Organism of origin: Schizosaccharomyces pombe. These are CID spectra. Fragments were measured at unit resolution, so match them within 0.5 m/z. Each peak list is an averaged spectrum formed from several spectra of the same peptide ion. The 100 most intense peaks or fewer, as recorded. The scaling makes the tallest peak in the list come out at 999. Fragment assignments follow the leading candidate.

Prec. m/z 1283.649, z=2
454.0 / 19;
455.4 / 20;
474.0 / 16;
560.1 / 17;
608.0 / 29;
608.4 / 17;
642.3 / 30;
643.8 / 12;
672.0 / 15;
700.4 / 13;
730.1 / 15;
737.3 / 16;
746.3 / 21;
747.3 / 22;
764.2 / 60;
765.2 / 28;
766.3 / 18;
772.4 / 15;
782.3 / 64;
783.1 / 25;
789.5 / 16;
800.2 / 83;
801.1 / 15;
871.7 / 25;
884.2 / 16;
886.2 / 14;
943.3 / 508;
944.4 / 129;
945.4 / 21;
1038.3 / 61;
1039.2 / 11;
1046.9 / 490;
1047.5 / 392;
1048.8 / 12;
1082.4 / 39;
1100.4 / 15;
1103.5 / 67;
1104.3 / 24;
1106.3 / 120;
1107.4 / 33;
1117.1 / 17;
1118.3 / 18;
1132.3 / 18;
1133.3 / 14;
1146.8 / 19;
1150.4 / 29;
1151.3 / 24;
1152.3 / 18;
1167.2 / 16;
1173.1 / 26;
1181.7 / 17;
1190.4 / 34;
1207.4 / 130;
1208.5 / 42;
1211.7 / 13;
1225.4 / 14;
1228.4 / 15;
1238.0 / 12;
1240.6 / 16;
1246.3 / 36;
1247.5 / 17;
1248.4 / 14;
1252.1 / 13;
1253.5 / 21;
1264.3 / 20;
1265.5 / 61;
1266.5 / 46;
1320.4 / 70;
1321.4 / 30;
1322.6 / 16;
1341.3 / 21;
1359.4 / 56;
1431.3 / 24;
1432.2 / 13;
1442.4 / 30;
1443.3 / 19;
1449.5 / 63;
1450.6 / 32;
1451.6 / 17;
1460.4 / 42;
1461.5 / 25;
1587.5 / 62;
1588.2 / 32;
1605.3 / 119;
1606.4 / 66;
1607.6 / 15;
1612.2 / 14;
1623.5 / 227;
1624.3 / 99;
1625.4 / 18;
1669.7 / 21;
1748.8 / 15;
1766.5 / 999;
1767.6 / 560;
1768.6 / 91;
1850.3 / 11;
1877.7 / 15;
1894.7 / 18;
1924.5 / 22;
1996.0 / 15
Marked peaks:
642.3  y(6)+
943.3  y(9)+
1106.3  y(10)+
1207.4  y(11)+
1320.4  y(12)+
1449.5  y(13)+
1669.7  y(15)+
1766.5  y(16)+
1046.9  y(19)++
1103.5  y(20)++
800.2  b(8)+
1246.3  b(12)+
1359.4  b(13)+
1460.4  b(14)+
1623.5  b(15)+
782.3  b(8)-H2O+
1341.3  b(13)-H2O+
1442.4  b(14)-H2O+
801.1  b(8)+ 13C
944.4  y(9)+ 13C
1107.4  y(10)+ 13C
1208.5  y(11)+ 13C
1247.5  b(12)+ 13C
1321.4  y(12)+ 13C
1443.3  b(14)-H2O+ 13C
1450.6  y(13)+ 13C
1461.5  b(14)+ 13C
1624.3  b(15)+ 13C
1767.6  y(16)+ 13C
Potential peptides:
1. VSSSLPTQPGYEITYPGFGMPLPK (99%)
Mods: none
Elemental formula: C119H180N26O35S
Calculated mass: 2565.2825 Da
Explained intensity: 66%
Bond coverage: 10 of 23
Source protein: Protein psi1 (psi1, Q09912)
Protein's organism: Schizosaccharomyces pombe